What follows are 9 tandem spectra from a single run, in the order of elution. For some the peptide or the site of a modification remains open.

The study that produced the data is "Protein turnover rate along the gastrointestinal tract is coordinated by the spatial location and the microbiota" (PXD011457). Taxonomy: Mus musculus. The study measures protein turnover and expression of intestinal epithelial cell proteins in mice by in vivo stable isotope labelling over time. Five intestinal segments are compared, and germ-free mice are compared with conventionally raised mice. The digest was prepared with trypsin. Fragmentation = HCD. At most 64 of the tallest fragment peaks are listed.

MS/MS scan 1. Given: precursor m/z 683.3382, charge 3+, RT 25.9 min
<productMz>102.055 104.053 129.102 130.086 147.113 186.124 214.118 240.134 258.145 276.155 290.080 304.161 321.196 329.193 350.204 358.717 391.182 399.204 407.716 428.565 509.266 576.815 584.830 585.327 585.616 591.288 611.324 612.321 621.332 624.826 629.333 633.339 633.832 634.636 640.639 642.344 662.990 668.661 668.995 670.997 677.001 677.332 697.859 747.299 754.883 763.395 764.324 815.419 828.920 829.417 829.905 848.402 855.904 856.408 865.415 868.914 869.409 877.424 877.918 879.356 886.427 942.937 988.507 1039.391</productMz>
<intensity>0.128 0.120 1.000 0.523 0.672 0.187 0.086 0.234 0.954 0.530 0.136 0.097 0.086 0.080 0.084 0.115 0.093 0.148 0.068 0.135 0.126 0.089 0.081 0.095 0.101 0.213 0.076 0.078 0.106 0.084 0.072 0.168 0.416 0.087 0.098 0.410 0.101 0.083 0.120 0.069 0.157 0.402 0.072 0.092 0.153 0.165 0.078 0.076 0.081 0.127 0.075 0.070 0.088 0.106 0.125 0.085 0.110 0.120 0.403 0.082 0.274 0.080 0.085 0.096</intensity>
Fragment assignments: 147.113: y(1) +K | 276.155: y(2) +E | 391.182: y(3) +D | 591.288: y(5) +LS | 829.417: b(7) | 886.427: b(8) +G | 828.920: b(15)(2+) | 129.102: y(1)-H2O | 130.086: y(1)-NH3 | 258.145: y(2)-H2O | 869.409: b(8)-NH3 | 877.424: b(16)-H2O(2+) | 877.918: b(16)-NH3(2+) | 677.001: precursor-H2O(3+) | 677.332: precursor-NH3(3+) | 102.055: imm. E | 104.053: imm. M
Best hit: KDVMLQNGETPKDLSDEK at M+1, likely

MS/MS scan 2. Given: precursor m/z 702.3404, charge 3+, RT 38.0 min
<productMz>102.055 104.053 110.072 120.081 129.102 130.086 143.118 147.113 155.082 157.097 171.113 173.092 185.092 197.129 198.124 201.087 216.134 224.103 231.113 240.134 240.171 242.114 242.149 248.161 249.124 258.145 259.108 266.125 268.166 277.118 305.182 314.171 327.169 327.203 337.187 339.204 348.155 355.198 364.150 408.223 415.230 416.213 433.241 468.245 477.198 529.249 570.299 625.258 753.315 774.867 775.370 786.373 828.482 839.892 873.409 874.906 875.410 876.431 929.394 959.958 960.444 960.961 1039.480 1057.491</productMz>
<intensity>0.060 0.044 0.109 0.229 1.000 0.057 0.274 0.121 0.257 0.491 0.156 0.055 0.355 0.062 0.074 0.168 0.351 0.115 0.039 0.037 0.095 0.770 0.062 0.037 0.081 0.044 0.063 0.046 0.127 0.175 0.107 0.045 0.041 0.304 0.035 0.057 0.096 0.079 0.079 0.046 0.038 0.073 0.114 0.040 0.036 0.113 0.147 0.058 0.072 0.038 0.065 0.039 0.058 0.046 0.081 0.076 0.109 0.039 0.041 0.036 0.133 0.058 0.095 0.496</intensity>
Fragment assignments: 147.113: y(1) +K | 248.161: y(2) +T | 305.182: y(3) +G | 433.241: y(4) +Q | 570.299: y(5) +H | 786.373: y(7) +SE | 873.409: y(8) +S | 960.444: y(9) +S | 1057.491: y(10) +P | 529.249: y(10)(2+) | 774.867: y(14)(2+) | 874.906: y(16)(2+) +AE | 959.958: y(18)(2+) +GI | 185.092: b(2) +SP | 242.114: b(3) +G | 355.198: b(4) +I | 129.102: y(1)-H2O | 130.086: y(1)-NH3 | 415.230: y(4)-H2O | 416.213: y(4)-NH3 | 1039.480: y(10)-H2O | 224.103: b(3)-H2O | 337.187: b(4)-H2O | 408.223: b(5)-H2O | 157.097: a(2) | 327.203: a(4) | 143.118: int(GI-CO) | 155.082: int(PG) | 171.113: int(GI) | 173.092: int(AE-CO) | 198.124: int(SK-H2O) | 201.087: int(AE) | 216.134: int(SK) | 242.149: int(GIA) | 249.124: int(EF-CO) | 259.108: int(EF-H2O) | 266.125: int(HQ) | 268.166: int(PGI) | 277.118: int(EF) | 314.171: int(IAE) | 339.204: int(PGIA) | 348.155: int(AEF) | 364.150: int(FES) | 468.245: int(PGIAE) | 477.198: int(AEFE) | 625.258: int(PSSSEH) | 102.055: imm. E | 110.072: imm. H | 120.081: imm. F | 775.370: y(14)(2+) 13C | 875.410: y(16)(2+) 13C
Best hit: SPGIAEFESKPSSSEHQGTK at M+2, near certain
Calculated mass: 2101.9916 Da
Bond coverage: 13 of 19

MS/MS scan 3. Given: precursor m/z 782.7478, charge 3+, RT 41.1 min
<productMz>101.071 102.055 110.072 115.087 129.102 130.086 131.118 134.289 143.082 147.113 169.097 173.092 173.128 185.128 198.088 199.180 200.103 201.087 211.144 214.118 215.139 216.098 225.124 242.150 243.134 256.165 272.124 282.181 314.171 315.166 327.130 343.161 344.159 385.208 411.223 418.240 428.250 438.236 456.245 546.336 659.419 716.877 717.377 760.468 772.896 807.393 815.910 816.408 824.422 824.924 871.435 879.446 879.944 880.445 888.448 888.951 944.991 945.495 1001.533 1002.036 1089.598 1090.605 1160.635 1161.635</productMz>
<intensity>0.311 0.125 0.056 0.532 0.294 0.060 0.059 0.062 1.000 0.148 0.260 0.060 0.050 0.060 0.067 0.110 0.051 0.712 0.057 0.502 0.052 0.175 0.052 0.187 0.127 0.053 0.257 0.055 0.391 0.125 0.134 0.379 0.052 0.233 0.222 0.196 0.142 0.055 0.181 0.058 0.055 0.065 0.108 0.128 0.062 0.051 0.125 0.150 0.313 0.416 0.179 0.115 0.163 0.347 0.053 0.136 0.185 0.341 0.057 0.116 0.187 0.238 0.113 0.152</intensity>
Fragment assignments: 147.113: y(1) +K | 418.240: y(3) +RD | 546.336: y(4) +K | 659.419: y(5) +L | 760.468: y(6) +T | 1089.598: y(10) | 1160.635: y(11) +A | 716.877: y(14)(2+) +GSQ | 824.422: y(16)(2+) +SQ | 888.448: y(17)(2+) +Q | 944.991: y(18)(2+) +L | 1001.533: y(19)(2+) +L | 143.082: b(2) +AA | 214.118: b(3) +A | 343.161: b(4) +E | 456.245: b(5) +L | 129.102: y(1)-H2O | 130.086: y(1)-NH3 | 815.910: y(16)-NH3(2+) | 879.446: y(17)-H2O(2+) | 879.944: y(17)-NH3(2+) | 438.236: b(5)-H2O | 115.087: a(2) | 315.166: a(4) | 428.250: a(5) | 173.092: int(AE-CO) | 198.088: int(QS-H2O) | 200.103: int(QA) | 201.087: int(AE) | 215.139: int(TL) | 216.098: int(QS) | 225.124: int(EL-H2O) | 242.150: int(LQ) | 243.134: int(EL) | 272.124: int(AAE) | 314.171: int(AEL) | 344.159: int(QSQ) | 385.208: int(AAEL) | 101.071: imm. Q | 102.055: imm. E | 717.377: y(14)(2+) 13C | 816.408: y(16)-NH3(2+) 13C | 824.924: y(16)(2+) 13C | 880.445: y(17)-NH3(2+) 13C | 888.951: y(17)(2+) 13C | 945.495: y(18)(2+) 13C | 1002.036: y(19)(2+) 13C | 1090.605: y(10) 13C | 1161.635: y(11) 13C
Best hit: AAAELLQSQGSQAGGSQTLKRDK at M+2, near certain
Calculated mass: 2343.2142 Da
Bond coverage: 14 of 22

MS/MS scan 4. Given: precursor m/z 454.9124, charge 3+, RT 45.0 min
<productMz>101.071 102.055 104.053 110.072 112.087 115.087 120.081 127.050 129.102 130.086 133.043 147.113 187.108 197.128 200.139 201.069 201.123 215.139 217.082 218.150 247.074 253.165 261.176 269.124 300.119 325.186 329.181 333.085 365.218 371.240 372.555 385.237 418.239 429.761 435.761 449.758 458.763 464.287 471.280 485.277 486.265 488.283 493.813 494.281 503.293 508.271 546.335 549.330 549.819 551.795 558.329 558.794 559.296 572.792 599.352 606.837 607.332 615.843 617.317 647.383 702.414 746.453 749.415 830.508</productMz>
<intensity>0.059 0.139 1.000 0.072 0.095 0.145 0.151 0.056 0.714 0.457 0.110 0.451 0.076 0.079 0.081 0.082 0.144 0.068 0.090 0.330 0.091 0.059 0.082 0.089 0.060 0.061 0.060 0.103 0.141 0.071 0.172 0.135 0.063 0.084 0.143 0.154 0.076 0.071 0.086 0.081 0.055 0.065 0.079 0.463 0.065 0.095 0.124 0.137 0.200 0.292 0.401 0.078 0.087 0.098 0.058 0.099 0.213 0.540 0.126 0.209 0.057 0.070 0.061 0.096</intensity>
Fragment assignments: 147.113: y(1) +K | 218.150: y(2) +A | 503.293: y(4) +RE | 830.508: y(7) +TLL | 493.813: y(8)(2+) +R | 558.329: y(9)(2+) +E | 372.555: y(9)(3+) | 615.843: y(10)(2+) +D | 247.074: b(2) +MD | 508.271: b(8)(2+) | 572.792: b(9)(2+) +E | 129.102: y(1)-H2O | 130.086: y(1)-NH3 | 200.139: y(2)-H2O | 201.123: y(2)-NH3 | 329.181: y(3)-H2O | 486.265: y(4)-NH3 | 599.352: y(5)-NH3 | 549.330: y(9)-H2O(2+) | 549.819: y(9)-NH3(2+) | 606.837: y(10)-H2O(2+) | 607.332: y(10)-NH3(2+) | 197.128: int(TL-H2O) | 215.139: int(TL) | 371.240: int(RTL) | 102.055: imm. E | 104.053: imm. M | 112.087: imm. R-NH3
Best hit: MDERTLLREAK at M+1, near certain
Calculated mass: 1360.7133 Da
Bond coverage: 8 of 10

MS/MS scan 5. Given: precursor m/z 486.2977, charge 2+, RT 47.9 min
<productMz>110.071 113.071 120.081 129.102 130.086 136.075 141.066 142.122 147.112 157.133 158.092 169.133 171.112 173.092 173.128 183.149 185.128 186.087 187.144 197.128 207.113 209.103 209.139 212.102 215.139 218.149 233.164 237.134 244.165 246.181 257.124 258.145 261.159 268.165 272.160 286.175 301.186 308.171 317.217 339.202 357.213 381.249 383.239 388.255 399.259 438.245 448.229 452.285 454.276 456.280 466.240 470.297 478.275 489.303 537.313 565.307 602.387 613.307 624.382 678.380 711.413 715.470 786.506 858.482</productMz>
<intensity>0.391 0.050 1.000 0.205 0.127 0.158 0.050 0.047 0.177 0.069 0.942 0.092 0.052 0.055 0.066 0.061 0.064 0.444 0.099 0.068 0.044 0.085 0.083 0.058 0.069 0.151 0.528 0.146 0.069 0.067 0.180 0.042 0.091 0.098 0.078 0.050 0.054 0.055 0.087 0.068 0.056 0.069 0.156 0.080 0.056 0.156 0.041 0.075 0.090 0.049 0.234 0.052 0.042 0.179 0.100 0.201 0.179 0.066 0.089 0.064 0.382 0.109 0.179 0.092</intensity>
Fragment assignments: 147.112: y(1) +K | 218.149: y(2) +A | 317.217: y(3) +V | 388.255: y(4) +A | 489.303: y(5) +T | 602.387: y(6) +I | 715.470: y(7) +L | 786.506: y(8) +A | 186.087: b(2) +(+57.02)-GA | 257.124: b(3) +A | 129.102: y(1)-H2O | 130.086: y(1)-NH3 | 158.092: a(2) | 268.165: int(ITA-H2O) | 272.160: int(TAV) | 286.175: int(ITA) | 399.259: int(ALIT)
Best hit: (+57.02)-GAALITAVAK, likely

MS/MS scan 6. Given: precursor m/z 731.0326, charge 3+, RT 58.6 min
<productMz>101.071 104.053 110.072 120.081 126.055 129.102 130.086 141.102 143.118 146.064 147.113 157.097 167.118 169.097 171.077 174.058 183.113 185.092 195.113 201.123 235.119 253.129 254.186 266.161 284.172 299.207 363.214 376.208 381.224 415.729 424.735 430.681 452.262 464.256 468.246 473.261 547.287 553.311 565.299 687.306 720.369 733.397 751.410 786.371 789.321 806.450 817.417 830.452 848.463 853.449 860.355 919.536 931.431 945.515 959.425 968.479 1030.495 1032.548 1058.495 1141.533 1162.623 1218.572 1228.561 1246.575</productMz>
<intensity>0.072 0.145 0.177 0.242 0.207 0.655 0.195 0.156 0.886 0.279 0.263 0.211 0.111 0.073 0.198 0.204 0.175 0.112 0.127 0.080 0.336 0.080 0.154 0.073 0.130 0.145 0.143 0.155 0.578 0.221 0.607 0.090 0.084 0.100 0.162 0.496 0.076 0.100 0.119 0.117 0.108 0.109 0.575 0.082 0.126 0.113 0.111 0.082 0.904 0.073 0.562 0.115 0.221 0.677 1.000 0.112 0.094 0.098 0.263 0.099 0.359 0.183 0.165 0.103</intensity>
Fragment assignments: 147.113: y(1) +K | 284.172: y(2) +H | 381.224: y(3) +P | 452.262: y(4) +A | 553.311: y(5) +T | 751.410: y(7) +PT | 376.208: y(7)(2+) | 848.463: y(8) +P | 424.735: y(8)(2+) | 945.515: y(9) +P | 473.261: y(9)(2+) | 1032.548: y(10) +S | 1058.495: b(10) | 1246.575: b(12) +TS | 129.102: y(1)-H2O | 130.086: y(1)-NH3 | 266.161: y(2)-H2O | 363.214: y(3)-H2O | 733.397: y(7)-H2O | 830.452: y(8)-H2O | 415.729: y(8)-H2O(2+) | 464.256: y(9)-H2O(2+) | 806.450: y(16)-H2O(2+) | 1141.533: b(11)-H2O | 141.102: int(AP-CO) | 157.097: int(SP-CO) | 167.118: int(PP-CO) | 169.097: int(AP) | 183.113: int(VT-H2O) | 185.092: int(SP) | 195.113: int(PP) | 201.123: int(VT) | 235.119: int(PH) | 468.246: int(PPTTA) | 565.299: int(PPPTTA) | 104.053: imm. M | 110.072: imm. H
Best hit: (+43.01)-MNGDTRAAVVTSPPPTTAPHK, very likely
Calculated mass: 2190.0852 Da
Bond coverage: 10 of 20

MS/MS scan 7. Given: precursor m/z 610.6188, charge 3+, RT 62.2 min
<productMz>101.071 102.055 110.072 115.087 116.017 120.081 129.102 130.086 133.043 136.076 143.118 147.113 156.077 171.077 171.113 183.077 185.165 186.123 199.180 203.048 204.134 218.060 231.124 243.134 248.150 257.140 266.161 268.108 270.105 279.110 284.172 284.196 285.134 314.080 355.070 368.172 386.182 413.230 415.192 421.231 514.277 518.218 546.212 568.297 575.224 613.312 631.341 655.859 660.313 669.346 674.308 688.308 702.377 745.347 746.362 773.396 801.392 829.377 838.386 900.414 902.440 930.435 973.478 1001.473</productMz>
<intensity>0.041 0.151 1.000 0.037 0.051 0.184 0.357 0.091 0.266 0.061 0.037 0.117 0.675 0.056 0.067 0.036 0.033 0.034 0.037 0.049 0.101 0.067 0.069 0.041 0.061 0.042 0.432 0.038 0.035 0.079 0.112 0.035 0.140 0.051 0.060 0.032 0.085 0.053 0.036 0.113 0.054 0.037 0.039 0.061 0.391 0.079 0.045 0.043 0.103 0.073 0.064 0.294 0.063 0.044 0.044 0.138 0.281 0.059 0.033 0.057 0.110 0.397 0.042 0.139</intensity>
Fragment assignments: 156.077: y(1) +H | 284.172: y(2) +K | 421.231: y(3) +H | 568.297: y(4) +F | 669.346: y(5) +T | 829.377: y(6) +C(+57.02) | 415.192: y(6)(2+) | 900.414: y(7) +A | 575.224: b(5) | 688.308: b(6) +L | 801.392: b(7) +L | 930.435: b(8) +E | 1001.473: b(9) +A | 266.161: y(2)-H2O | 314.080: b(3)-H2O | 279.110: b(5)-H2O(2+) | 116.017: a(1) | 203.048: a(2) | 660.313: a(6) | 773.396: a(7) | 902.440: a(8) | 973.478: a(9) | 243.134: int(LE) | 257.140: int(FH-CO) | 285.134: int(FH) | 368.172: int(TFH-H2O) | 386.182: int(TFH) | 413.230: int(FHK) | 514.277: int(TFHK) | 546.212: int(C(+57.02)TFH) | 102.055: imm. E | 110.072: imm. H | 120.081: imm. F | 133.043: imm. C(cam)
Best hit: C(+39.99)STSRLLEAC(+57.02)TFHKH, likely

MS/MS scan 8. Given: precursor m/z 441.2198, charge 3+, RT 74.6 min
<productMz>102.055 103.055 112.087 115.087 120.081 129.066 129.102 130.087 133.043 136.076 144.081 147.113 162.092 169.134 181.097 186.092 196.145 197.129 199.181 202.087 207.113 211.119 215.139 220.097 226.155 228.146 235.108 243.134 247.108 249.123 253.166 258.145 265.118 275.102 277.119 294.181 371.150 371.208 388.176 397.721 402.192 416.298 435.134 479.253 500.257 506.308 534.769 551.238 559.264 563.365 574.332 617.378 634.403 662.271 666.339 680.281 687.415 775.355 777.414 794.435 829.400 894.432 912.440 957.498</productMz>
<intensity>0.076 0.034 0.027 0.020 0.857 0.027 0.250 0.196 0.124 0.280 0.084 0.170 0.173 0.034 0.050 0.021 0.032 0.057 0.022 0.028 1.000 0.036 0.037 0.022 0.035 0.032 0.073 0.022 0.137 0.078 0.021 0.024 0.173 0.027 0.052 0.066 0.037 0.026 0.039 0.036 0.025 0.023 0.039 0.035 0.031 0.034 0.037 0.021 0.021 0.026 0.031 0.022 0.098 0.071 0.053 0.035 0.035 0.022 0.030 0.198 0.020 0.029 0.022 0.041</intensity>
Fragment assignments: 147.113: y(1) +K | 294.181: y(2) +F | 563.365: y(4) +RI | 634.403: y(5) +A | 794.435: y(6) +C(+57.02) | 397.721: y(6)(2+) | 957.498: y(7) +Y | 479.253: y(7)(2+) | 235.108: b(2) +SF | 129.102: y(1)-H2O | 130.087: y(1)-NH3 | 617.378: y(5)-NH3 | 777.414: y(6)-NH3 | 534.769: y(8)-H2O(2+) | 207.113: a(2) | 228.146: int(AR) | 249.123: int(FE-CO) | 277.119: int(FE) | 388.176: int(C(+57.02)AR) | 551.238: int(YC(+57.02)AR) | 102.055: imm. E | 112.087: imm. R-NH3 | 120.081: imm. F | 133.043: imm. C(cam) | 136.076: imm. Y
Best hit: SFEYC(+57.02)ARIFK at M+1, near certain
Calculated mass: 1319.6332 Da
Bond coverage: 7 of 9

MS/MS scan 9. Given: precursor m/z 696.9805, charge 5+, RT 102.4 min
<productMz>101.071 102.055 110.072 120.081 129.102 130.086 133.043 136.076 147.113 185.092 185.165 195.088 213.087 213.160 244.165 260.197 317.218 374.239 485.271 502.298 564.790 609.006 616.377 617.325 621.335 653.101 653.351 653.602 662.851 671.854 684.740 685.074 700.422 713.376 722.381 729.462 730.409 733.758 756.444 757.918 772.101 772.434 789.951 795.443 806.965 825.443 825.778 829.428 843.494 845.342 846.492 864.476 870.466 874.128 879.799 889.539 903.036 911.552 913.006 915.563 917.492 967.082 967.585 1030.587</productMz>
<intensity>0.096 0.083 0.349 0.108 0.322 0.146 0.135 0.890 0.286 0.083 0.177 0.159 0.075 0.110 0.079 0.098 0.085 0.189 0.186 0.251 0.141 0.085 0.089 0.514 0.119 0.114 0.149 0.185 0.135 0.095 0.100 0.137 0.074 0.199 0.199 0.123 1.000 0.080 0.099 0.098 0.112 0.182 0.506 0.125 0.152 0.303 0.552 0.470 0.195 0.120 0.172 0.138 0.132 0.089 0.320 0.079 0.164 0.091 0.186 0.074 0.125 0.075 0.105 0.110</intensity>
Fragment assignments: 147.113: y(1) +K | 260.197: y(2) +L | 317.218: y(3) +G | 374.239: y(4) +G | 502.298: y(5) +Q | 617.325: y(6) +D | 730.409: y(7) +L | 843.494: y(8) +I | 213.160: b(2) +LV | 789.951: b(14)(2+) | 846.492: b(15)(2+) +L | 903.036: b(16)(2+) +L | 967.082: b(17)(2+) +K | 733.758: b(19)(3+) +HE | 772.101: b(20)(3+) +D | 825.443: b(21)(3+) +C(+57.02) | 879.799: b(22)(3+) +Y | 917.492: b(23)(3+) +I | 129.102: y(1)-H2O | 130.086: y(1)-NH3 | 485.271: y(5)-NH3 | 713.376: y(7)-NH3 | 185.165: a(2) | 101.071: imm. Q | 102.055: imm. E | 110.072: imm. H | 133.043: imm. C(cam) | 136.076: imm. Y | 772.434: b(20)(3+) 13C | 825.778: b(21)(3+) 13C | 967.585: b(17)(2+) 13C
Best hit: LVVREVATRPLTQDLLKHEDC(+57.02)YILDQGGLK at M+1, near certain
Calculated mass: 3478.8606 Da
Bond coverage: 16 of 29